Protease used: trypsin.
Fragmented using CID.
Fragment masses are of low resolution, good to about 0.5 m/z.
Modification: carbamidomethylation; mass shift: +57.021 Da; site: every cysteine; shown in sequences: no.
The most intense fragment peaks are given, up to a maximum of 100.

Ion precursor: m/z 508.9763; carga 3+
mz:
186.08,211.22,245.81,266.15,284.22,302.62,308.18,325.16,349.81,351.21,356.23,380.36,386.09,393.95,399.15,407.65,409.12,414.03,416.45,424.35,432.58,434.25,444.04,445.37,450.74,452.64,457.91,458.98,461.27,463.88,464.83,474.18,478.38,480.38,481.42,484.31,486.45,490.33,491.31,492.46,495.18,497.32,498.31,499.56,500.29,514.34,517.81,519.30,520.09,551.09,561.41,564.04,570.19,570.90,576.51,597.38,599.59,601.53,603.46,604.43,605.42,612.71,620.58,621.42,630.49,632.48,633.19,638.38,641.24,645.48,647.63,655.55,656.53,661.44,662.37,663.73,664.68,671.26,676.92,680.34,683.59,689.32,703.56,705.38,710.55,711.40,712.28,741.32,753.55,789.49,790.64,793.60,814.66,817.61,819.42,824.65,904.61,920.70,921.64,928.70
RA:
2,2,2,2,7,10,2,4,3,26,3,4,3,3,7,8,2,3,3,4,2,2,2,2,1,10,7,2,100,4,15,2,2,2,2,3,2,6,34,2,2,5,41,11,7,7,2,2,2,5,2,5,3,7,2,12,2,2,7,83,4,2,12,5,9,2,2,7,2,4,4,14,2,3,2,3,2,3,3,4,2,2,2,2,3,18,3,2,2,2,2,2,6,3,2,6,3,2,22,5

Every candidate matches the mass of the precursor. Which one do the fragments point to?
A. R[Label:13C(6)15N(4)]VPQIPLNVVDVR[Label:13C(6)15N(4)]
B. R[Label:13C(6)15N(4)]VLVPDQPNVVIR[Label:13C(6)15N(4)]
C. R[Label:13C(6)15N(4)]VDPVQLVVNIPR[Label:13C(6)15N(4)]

Pick A, R[Label:13C(6)15N(4)]VPQIPLNVVDVR[Label:13C(6)15N(4)].

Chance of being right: 99%
Peak assignments: 284.22: y2 | 302.62: b5++ | 351.21: b6++ | 356.23: y6++ | 461.27: y8++ | 464.83: b8++ | 491.31: b4 | 492.46: b4 M+1 | 498.31: y4 | 514.34: b9++ | 597.38: y5 | 604.43: b5 | 605.42: b5 M+1 | 630.49: y11++ | 711.40: y6 | 712.28: y6 M+1 | 921.64: y8